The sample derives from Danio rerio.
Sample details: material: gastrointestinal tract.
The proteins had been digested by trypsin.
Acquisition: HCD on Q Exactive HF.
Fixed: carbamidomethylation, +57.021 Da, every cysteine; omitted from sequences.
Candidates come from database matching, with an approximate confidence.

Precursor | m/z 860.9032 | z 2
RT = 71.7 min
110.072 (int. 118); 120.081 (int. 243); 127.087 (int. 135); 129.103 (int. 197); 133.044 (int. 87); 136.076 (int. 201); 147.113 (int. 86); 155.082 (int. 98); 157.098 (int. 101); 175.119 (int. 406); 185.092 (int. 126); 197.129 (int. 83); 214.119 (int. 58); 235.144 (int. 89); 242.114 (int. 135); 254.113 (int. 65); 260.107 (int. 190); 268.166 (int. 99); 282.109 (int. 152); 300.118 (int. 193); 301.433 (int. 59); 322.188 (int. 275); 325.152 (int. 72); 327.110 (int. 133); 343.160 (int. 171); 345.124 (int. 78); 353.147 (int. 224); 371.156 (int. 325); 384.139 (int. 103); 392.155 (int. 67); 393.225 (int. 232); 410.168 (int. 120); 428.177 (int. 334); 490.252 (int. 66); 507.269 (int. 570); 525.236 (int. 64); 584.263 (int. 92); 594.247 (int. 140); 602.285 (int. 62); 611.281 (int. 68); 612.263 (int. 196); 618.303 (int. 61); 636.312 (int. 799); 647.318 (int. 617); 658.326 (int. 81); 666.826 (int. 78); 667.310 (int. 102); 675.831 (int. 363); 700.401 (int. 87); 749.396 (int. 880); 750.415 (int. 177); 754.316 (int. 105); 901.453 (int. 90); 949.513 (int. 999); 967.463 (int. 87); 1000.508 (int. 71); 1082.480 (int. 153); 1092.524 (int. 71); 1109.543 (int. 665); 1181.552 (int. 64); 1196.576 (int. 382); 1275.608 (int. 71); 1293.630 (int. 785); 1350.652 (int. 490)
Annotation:
* 175.119 = y1 +R
* 322.188 = y2 +F
* 393.225 = y3 +A
* 507.269 = y4 +N
* 636.312 = y5 +E
* 749.396 = y6 +L
* 949.513 = y8 +SL
* 1109.543 = y9 +C
* 1196.576 = y10 +S
* 1293.630 = y11 +P
* 647.318 = y11++
* 1350.652 = y12 +G
* 675.831 = y12++
* 300.118 = b3 +[Gln->pyro-Glu]-QST
* 371.156 = b4 +A
* 428.177 = b5 +G
* 525.236 = b6 +P
* 612.263 = b7 +S
* 618.303 = y5-H2O
* 1092.524 = y9-NH3
* 1275.608 = y11-H2O
* 666.826 = y12-H2O++
* 667.310 = y12-NH3++
* 282.109 = b3-H2O
* 353.147 = b4-H2O
* 410.168 = b5-H2O
* 343.160 = a4
* 127.087 = GP-CO internal
* 155.082 = GP internal
* 157.098 = PS-CO internal
* 185.092 = PS internal
* 242.114 = GPS internal
* 327.110 = PSC-H2O internal
* 345.124 = PSC internal
* 658.326 = PSCSLL internal
* 120.081 = Imm-F
* 133.044 = Imm-C(cam)
Top candidate: [Gln->pyro-Glu]-QSTAGPSCSLLENAFR - confident, 99%
PTMs: cyclisation to pyroglutamate on the N-terminus | Monoisotopic mass: 1719.7886 Da | Precursor error: +1.9 ppm | Bonds covered: 12 of 15 | Source protein: Beta-hexosaminidase (hexb, A0A8M2BJ34) | Order not fixed by the main ion series: Q1-T3, S9-L10